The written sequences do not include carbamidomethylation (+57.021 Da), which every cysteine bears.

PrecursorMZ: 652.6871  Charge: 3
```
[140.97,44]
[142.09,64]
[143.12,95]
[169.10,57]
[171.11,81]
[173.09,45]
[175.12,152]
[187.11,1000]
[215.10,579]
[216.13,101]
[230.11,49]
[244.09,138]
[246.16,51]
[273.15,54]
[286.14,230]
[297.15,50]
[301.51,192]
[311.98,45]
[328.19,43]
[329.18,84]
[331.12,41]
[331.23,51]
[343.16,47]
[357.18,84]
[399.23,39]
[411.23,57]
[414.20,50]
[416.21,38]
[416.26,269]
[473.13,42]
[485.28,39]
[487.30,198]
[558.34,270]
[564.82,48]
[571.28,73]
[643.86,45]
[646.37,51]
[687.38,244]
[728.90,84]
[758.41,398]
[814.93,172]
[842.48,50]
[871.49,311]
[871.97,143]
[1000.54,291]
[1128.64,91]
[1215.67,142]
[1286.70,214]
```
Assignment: DVLGDAVASKELAEAAGLAR (0.99)
PTMs: none | Formula: C83H142N24O30 | Precursor error: +3.6 ppm | Intensity explained: 83% | Source protein: SalK (OGH68_14355, A0ABY6I6C0) | Residues: 113-132 | Taxon: Streptomyces peucetius | Neutral mass: 1955.039 Da | Order taken from the database: D1-V2, G4-D5, G17-L18
Fragment assignments:
  187.11 a2+
  215.10 b2+
  758.41 y8+
  871.49 y9+
  1000.54 y10+
  558.34 y6+
  416.26 y4+
  687.38 y7+
  286.14 internal LGD
  1286.70 y13+
  487.30 y5+
  814.93 y17++
  175.12 y1+
  1215.67 y12+
  244.09 internal GDA
  216.13 internal SK
  143.12 internal LG-CO
  1128.64 y11+
  357.18 internal LGDA
  728.90 y15++
  329.18 internal AVAS
  171.11 internal LG
  571.28 b6+
  246.16 y2+
  564.82 y11++
  643.86 y13++
  328.19 b3+
  399.23 y4-NH3+
  416.21 internal ASKE

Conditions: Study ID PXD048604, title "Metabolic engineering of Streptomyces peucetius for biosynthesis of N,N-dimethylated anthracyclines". Taxonomy: Streptomyces peucetius subsp. caesius. For digestion, trypsin was used. Instrument: Q Exactive HF (fragmentation by HCD).